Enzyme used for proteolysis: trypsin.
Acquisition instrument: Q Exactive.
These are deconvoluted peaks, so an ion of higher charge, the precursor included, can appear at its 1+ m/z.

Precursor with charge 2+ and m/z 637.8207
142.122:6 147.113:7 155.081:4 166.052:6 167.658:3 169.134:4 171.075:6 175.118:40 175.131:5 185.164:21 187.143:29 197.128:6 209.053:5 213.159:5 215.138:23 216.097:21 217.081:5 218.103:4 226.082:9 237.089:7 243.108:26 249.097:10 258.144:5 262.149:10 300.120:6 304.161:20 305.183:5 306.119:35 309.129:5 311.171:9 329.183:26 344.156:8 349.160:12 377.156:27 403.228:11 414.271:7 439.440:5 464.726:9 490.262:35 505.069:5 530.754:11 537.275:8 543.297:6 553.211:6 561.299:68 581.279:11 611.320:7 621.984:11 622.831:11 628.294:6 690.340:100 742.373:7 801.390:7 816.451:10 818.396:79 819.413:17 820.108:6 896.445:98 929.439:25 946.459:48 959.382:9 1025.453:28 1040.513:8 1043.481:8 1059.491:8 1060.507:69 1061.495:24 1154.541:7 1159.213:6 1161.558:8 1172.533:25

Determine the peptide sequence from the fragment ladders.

At charge 2+, a precursor m/z of 637.8207 gives a neutral mass of 1273.627 Da.

From a start of water plus a proton (19.018), the y ions read from the C-terminal end:
y1 175.118: +156.100 = R
y2 304.161: +129.043 = E
y3 403.228: +99.067 = V
y4 490.262: +87.034 = S
y5 561.299: +71.037 = A
y6 690.340: +129.041 = E
y7 818.396: +128.056 = Q
y8 946.459: +128.063 = Q
y9 1060.507: +114.048 = N
y10 1161.558: +101.051 = T
MH+ - last y ion: 113.08 = L/I

Reading the b ions from the N-terminus, with a proton (1.007) as the start:
b2 215.138: +214.131 = a gap, perhaps L/I + T
b3 329.183: +114.045 = N

For the matched peptide, LTNQQEASVER, the calculated mass is 1273.626 Da. Telling L from I takes more than these masses.

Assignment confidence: 99%
Annotation:
690.340,y6
818.396,y7
1060.507,y9
561.299,y5
946.459,y8
175.118,y1
490.262,y4
187.143,a2
243.108,NQ internal
329.183,b3
929.439,y8-NH3
215.138,b2
216.097,TN internal
304.161,y2
530.754,y9^2
403.228,y3
581.279,y10^2
464.726,y8-H2O^2
311.171,b3-H2O
1161.558,y10
1043.481,y9-NH3
344.156,TNQ internal
197.128,b2-H2O
258.144,ASV internal